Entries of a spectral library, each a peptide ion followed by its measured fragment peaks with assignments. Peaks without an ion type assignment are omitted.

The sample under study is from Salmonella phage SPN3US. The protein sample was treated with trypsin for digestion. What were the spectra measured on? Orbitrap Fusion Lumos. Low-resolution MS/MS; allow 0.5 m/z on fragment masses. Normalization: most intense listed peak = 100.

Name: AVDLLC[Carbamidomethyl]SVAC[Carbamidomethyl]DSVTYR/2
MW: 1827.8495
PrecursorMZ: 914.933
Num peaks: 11
175.10 83 y1
286.15 100 b3
371.24 53 a4
399.25 42 b4
439.23 35 y3
512.26 37 b5
625.36 44 y5
900.39 42 y7
971.48 85 y8
1157.51 45 y10
1317.42 42 y11
Estimated confidence: 0.99